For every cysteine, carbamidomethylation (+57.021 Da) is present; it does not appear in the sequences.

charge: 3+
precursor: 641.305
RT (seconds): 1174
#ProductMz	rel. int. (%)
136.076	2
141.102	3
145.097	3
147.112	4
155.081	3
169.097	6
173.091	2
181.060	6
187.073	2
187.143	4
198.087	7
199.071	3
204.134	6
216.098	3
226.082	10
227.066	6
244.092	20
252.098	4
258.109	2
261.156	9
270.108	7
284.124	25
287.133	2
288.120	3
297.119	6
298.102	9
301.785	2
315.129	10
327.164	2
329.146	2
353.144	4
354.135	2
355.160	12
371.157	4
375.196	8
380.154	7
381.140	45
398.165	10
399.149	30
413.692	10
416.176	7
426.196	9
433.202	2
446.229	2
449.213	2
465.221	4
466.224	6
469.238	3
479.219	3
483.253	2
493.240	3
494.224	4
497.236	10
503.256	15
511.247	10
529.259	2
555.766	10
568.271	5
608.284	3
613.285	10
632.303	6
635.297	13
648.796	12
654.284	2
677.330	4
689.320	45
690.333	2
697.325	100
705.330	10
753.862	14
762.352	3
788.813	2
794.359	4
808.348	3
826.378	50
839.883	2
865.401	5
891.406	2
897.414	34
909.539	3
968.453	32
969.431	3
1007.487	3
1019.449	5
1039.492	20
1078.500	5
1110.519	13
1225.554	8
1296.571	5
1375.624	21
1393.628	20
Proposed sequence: QDATLPADAAAAHGEGANGGK
Match confidence: 99%
Calculated mass: 1920.8926 Da
Explained intensity: 80%
Bond coverage: 19 of 20
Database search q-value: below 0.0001
Precursor neutral mass: 1920.893 Da
Residues the ladder does not order: Q1-D2
Fragment matches: {"y1+": 147.112, "y2+": 204.134, "y3+": 261.156, "y4+": 375.196, "y5+": 446.229, "y6+": 503.256, "y7+": 632.303, "y8+": 689.320, "y9+": 826.378, "y9++": 413.692, "y10+": 897.414, "y10++": 449.213, "y11+": 968.453, "y12+": 1039.492, "y13+": 1110.519, "y13++": 555.766, "y14+": 1225.554, "y14++": 613.285, "y15++": 648.796, "y16+": 1393.628, "y16++": 697.325, "y17++": 753.862, "b2+": 244.092, "b3+": 315.129, "b4+": 416.176, "b5+": 529.259, "y16-H2O+": 1375.624, "b2-H2O+": 226.082, "b2-NH3+": 227.066, "b3-H2O+": 297.119, "b3-NH3+": 298.102, "b4-H2O+": 398.165, "b4-NH3+": 399.149, "b5-H2O+": 511.247, "b8-H2O+": 794.359, "b9-H2O+": 865.401, "b11-H2O+": 1007.487, "b12-H2O+": 1078.500, "b13-H2O++": 608.284, "a2+": 216.098, "a3+": 287.133, "precursor-H2O+++": 635.297, "int(PA-CO)": 141.102, "int(AT-CO)": 145.097, "int(AT-H2O)": 155.081, "int(PA)": 169.097, "int(AT)": 173.091, "int(DA)": 187.073, "int(ADA)": 258.109, "int(DAT-H2O)": 270.108, "int(PAD)": 284.124, "int(DAT)": 288.120, "int(ADAA)": 329.146, "int(PADA)": 355.160, "int(PADAA)": 426.196, "int(PADAAA)": 497.236}

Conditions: Derived from Sordaria macrospora. Sample details: strain: R19027 (wild type); genotype: wild type; genome: PRJNA391581; material: mycelium; time: 7 days; medium: BMM liquid medium; method: trypsin digestion, pH 8. Digestion protease: trypsin.